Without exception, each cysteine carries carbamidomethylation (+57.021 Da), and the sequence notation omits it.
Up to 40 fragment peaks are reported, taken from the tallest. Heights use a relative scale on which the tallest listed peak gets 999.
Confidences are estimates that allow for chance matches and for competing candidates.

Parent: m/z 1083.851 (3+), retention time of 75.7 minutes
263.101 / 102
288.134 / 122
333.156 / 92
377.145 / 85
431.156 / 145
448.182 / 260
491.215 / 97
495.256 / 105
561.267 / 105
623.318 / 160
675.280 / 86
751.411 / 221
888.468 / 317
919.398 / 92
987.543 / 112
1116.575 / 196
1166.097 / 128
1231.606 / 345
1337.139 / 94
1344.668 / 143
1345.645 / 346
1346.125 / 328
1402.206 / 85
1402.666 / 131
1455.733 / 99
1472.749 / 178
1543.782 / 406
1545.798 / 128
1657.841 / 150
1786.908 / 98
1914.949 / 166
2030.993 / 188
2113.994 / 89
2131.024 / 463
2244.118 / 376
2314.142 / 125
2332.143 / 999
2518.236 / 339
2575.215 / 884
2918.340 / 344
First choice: ANFDLDGWSLTDEEIAQIDEVHKQNSFK (very strong, 99%)
Explained intensity: 49%
Backbone bonds with an ion: 16 of 27
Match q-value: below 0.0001
Order not fixed by the main ion series: A1-F3, D6-W8, T11-D12, E13-I15, Q17-I18, N25-K28
Identified fragments:
263.101 / 102 [int FD]
288.134 / 122 [none]
333.156 / 92 [b3+]
377.145 / 85 [int NFD]
431.156 / 145 [b4-NH3+]
448.182 / 260 [b4+]
491.215 / 97 [int FDLD]
495.256 / 105 [y4+]
561.267 / 105 [b5+]
623.318 / 160 [y5+]
675.280 / 86 [none]
751.411 / 221 [y6+]
888.468 / 317 [y7+]
919.398 / 92 [b8+]
987.543 / 112 [y8+]
1116.575 / 196 [y9+]
1166.097 / 128 [none]
1231.606 / 345 [y10+]
1337.139 / 94 [none]
1344.668 / 143 [none]
1345.645 / 346 [none]
1346.125 / 328 [none]
1402.206 / 85 [none]
1402.666 / 131 [none]
1455.733 / 99 [y12-NH3+]
1472.749 / 178 [y12+]
1543.782 / 406 [y13+]
1545.798 / 128 [none]
1657.841 / 150 [none]
1786.908 / 98 [none]
1914.949 / 166 [y16+]
2030.993 / 188 [none]
2113.994 / 89 [y18-NH3+]
2131.024 / 463 [y18+]
2244.118 / 376 [y19+]
2314.142 / 125 [y20-NH3+]
2332.143 / 999 [none]
2518.236 / 339 [none]
2575.215 / 884 [none]
2918.340 / 344 [none]

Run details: Taxonomy: Sordaria macrospora. The sample: strain: R19027 (wild type); genotype: wild type; genome: PRJNA391581; material: mycelium; time: 7 days; medium: BMM liquid medium; method: trypsin digestion, pH 8. Protease used: trypsin.